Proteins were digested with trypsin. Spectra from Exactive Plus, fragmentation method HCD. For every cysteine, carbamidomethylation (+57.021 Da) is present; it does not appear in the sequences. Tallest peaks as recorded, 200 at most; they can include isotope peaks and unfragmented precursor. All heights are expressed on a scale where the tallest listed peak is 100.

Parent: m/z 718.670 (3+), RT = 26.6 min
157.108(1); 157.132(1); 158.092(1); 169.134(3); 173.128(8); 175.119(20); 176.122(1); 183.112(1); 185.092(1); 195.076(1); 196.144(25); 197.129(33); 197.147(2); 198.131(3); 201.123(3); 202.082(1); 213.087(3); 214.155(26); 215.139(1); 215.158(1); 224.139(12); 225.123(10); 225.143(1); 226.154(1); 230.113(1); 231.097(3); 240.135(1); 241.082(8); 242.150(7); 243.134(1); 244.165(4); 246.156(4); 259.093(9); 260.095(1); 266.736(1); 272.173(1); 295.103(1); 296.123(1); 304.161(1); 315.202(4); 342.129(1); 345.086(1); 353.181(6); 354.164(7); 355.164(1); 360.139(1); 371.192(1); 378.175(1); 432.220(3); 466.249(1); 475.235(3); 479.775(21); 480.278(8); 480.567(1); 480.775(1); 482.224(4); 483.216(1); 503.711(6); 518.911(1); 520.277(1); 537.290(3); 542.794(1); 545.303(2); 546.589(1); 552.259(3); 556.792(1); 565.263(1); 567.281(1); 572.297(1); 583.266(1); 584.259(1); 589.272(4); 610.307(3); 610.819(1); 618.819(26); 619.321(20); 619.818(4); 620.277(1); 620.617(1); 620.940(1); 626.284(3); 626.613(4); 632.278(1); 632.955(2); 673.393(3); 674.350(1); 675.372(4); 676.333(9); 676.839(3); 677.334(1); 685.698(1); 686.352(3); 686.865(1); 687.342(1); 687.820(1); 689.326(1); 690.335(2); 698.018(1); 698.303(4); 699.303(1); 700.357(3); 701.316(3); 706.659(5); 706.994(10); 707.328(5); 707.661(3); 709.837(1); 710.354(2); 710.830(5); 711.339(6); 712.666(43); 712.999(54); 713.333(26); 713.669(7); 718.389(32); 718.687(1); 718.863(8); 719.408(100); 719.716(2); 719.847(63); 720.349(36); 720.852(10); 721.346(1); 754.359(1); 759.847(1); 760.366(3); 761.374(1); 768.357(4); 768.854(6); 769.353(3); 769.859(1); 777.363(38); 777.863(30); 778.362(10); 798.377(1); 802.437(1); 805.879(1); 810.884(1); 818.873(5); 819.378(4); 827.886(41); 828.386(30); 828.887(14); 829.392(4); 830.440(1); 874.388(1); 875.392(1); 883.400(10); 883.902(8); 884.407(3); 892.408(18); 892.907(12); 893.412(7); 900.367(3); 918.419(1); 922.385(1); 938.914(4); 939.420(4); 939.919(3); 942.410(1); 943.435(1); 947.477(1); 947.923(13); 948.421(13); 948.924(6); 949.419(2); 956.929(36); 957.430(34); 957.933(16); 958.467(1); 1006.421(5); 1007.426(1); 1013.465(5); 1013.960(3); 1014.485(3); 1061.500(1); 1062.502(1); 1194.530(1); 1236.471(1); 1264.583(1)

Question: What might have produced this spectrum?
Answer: QIEETDSDYDREKLQER (confident)

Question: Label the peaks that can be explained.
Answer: precursor-H2O 3+ 13C at 712.999; precursor-H2O 3+ at 712.666; y13 2+ at 827.886; y12 2+ at 777.363; y15 2+ at 956.929; y15 2+ 13C at 957.430; y12 2+ 13C at 777.863; y13 2+ 13C at 828.386; y9 2+ at 618.819; a2 at 214.155; precursor-H2O 3+ 13C2 at 713.333; y7 2+ at 479.775; y1 at 175.119; y9 2+ 13C at 619.321; y14 2+ at 892.408; y15 2+ 13C2 at 957.933; y13 2+ 13C2 at 828.887; y15-H2O 2+ 13C at 948.421; y15-H2O 2+ at 947.923; y14 2+ 13C at 892.907; b2-H2O at 224.139; b2-NH3 at 225.123; y12 2+ 13C2 at 778.362; y14-H2O 2+ at 883.400; int(EE) at 259.093; y10 2+ at 676.333; y14-H2O 2+ 13C at 883.902; int(EE-H2O) at 241.082; y7 2+ 13C at 480.278; precursor-H2O 3+ 13C3 at 713.669; b2 at 242.150; y14 2+ 13C2 at 893.412; b3-NH3 at 354.164; y12-NH3 2+ at 768.854; y15-H2O 2+ 13C2 at 948.924; b3-H2O at 353.181; y11-NH3 2+ at 711.339; y16 2+ at 1013.465; b4-H2O at 482.224; y12-H2O 2+ at 768.357; y9 2+ 13C2 at 619.818; b6-H2O at 698.303; y13 2+ 13C3 at 829.392; int(ET-H2O) at 213.087; y16 2+ 13C at 1013.960; y9-NH3 2+ at 610.307; y12-NH3 2+ 13C at 769.353; y5 at 673.393; y14-H2O 2+ 13C2 at 884.407; int(ET) at 231.097; y8 2+ at 537.290; y10 2+ 13C at 676.839; y3 at 432.220; y4 at 545.303; y15-H2O 2+ 13C3 at 949.419; a2 13C at 215.158; y7 2+ 13C2 at 480.775; int(EET-H2O) at 342.129; y12-NH3 2+ 13C2 at 769.859; b3 at 371.192; y6 at 802.437; b2-H2O 13C at 225.143; b6-H2O 13C at 699.303; y1-NH3 at 158.092; int(IE) at 243.134; b5-NH3 at 584.259; y2 at 304.161; b5-H2O at 583.266; int(EET) at 360.139; int(IE-CO) at 215.139; b3-NH3 13C at 355.164; y1 13C at 176.122; int(EE) 13C at 260.095; y1-H2O at 157.108

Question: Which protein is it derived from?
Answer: Chaperonin GroEL 1 (groEL1, Q2RL13), residues 351 to 367 (other genes whose proteins hold it: 1).

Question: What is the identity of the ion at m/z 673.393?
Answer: Peak at m/z 673.393, assigned y5: the last 5 residues (KLQER), charge 1+.